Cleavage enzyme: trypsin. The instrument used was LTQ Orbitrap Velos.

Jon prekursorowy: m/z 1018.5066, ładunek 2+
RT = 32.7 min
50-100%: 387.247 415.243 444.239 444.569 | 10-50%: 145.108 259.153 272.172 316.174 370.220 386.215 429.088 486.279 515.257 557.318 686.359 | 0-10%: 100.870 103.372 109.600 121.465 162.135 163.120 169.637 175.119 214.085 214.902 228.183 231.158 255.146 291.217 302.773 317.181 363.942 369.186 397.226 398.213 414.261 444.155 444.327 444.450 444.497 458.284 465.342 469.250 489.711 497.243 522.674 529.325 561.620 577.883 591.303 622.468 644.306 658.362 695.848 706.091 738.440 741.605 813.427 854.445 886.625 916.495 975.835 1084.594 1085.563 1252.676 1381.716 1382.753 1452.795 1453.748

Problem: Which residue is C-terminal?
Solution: Residue: arginine (R).

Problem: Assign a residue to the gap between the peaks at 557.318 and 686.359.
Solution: Here the gap is 129.041, a match for glutamate (E) with its residue mass of 129.043.

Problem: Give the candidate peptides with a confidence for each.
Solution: [iTRAQ4plex]-NGVAAEVS[Phospho]PAK[iTRAQ4plex]EENPR - 0.99

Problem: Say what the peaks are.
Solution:
175.119	y1 +R
272.172	y2 +P
386.215	y3 +N
515.257	y4 +E
644.306	y5 +E
916.495	y6 +K[iTRAQ4plex]
1084.594	y8 +PA
259.153	b1 +[iTRAQ4plex]-N
316.174	b2 +G
415.243	b3 +V
486.279	b4 +A
557.318	b5 +A
686.359	b6 +E
255.146	y2-NH3
369.186	y3-NH3
497.243	y4-H2O
1252.676	y10-H3PO4
1381.716	y11-H3PO4
398.213	b3-NH3
469.250	b4-NH3
854.445	b8-H3PO4
231.158	a1
387.247	a3
458.284	a4
529.325	a5
658.362	a6
813.427	internal PAK[iTRAQ4plex]EEN
145.108	whole tag
317.181	b2 iso1

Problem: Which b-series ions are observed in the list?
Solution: b1, b2, b3, b4, b5 and b6.